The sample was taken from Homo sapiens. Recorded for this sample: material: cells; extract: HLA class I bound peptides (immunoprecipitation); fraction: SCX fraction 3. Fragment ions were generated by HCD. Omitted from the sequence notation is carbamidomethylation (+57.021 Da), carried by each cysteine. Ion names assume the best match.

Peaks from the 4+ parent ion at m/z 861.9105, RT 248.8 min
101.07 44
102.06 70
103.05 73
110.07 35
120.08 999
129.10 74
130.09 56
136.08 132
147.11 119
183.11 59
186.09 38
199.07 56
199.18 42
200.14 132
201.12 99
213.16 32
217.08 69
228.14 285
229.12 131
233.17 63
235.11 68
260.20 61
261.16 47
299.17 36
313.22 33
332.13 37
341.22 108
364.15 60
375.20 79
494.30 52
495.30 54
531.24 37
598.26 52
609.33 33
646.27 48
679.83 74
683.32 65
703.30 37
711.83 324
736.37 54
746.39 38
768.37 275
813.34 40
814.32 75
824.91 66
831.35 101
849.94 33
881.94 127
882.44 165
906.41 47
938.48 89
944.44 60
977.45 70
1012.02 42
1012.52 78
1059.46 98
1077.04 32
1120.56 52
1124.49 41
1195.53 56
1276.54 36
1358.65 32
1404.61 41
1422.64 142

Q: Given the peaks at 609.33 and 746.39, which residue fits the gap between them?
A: Gap of 137.06 observed, consistent with residue mass 137.06 for histidine (H).

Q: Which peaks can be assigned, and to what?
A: y1 = 147.11, y2 = 260.20, y4 = 494.30, y5 = 609.33, y6 = 746.39, y7 = 906.41, y8 = 977.45, y9 = 1124.49, y10 = 1195.53, y10++ = 598.26, y12++ = 683.32, y13 = 1422.64, y13++ = 711.83, y14++ = 768.37, y15++ = 824.91, y16++ = 881.94, y17++ = 938.48, y18++ = 1012.02, b2 = 229.12, b5 = 531.24, b6 = 646.27, b7 = 703.30, b8 = 831.35, b9 = 944.44, b10 = 1059.46, y1-H2O = 129.10, y1-NH3 = 130.09, y13-CH4SO = 1358.65, y13-CH4SO++ = 679.83, y14-CH4SO++ = 736.37, y16-CH4SO++ = 849.94, b8-H2O = 813.34, b8-NH3 = 814.32, b12-NH3 = 1276.54, b13-H2O = 1404.61, a2 = 201.12, int(GQ) = 186.09, int(DT-H2O) = 199.07, int(LN-CO) = 200.14, int(DT) = 217.08, int(LN) = 228.14, int(FL-CO) = 233.17, int(FS) = 235.11, int(FL) = 261.16, int(GQL) = 299.17, int(LNL) = 341.22, int(FSE) = 364.15, int(FLN) = 375.20, imm Q = 101.07, imm E = 102.06, imm H = 110.07, imm F = 120.08, y16++ 13C = 882.44, y18++ 13C = 1012.52

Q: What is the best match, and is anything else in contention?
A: LDTNSDGQLDFSEFLNLIGGLAM[Oxidation]ACHDSFLK (confidence 0.99)

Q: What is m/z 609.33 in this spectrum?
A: m/z 609.33 is identified as y5, representing the last 5 residues (DSFLK), charge 1+.

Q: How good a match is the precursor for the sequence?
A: The theoretical m/z is 861.9076, which gives an error of +3.3 ppm.